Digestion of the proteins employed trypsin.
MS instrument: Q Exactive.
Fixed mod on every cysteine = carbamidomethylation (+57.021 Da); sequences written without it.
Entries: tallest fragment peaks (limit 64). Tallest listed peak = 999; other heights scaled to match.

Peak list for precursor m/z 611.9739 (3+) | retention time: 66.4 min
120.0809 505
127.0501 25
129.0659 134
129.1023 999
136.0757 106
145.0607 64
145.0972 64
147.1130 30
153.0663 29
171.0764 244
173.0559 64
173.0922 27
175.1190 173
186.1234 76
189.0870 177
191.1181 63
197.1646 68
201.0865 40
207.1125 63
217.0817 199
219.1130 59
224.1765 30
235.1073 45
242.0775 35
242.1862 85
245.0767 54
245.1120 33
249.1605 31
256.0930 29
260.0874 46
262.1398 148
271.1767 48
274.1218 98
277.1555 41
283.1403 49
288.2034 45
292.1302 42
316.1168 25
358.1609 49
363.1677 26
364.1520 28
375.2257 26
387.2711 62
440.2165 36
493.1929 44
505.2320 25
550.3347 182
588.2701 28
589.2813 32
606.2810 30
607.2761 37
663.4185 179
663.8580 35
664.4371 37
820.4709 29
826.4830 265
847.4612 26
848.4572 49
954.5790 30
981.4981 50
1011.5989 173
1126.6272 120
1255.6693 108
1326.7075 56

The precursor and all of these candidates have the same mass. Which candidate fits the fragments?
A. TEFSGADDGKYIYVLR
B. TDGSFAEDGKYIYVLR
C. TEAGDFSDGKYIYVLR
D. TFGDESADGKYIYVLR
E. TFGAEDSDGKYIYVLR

TDGSFAEDGKYIYVLR, labeled B.

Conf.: 0.99
Peak annotations:
175.12 y1
288.20 y2
387.27 y3
550.33 y4
663.42 y5
826.48 y6
954.58 y7
1011.60 y8
1126.63 y9
1255.67 y10
1326.71 y11
663.86 y11++
217.08 b2
271.18 y2-NH3
256.09 b3-H2O
189.09 a2
127.05 internal GS-H2O
145.06 internal GS
173.06 internal DG
173.09 internal AE-CO
186.12 internal GK
191.12 internal FA-CO
201.09 internal AE
207.11 internal SF-CO
219.11 internal FA
235.11 internal SF
242.08 internal DGS-H2O
245.08 internal ED
249.16 internal YI-CO
260.09 internal DGS
277.16 internal YI
292.13 internal GSF
316.12 internal AED
363.17 internal GSFA
440.22 internal YIY
120.08 immonium F
136.08 immonium Y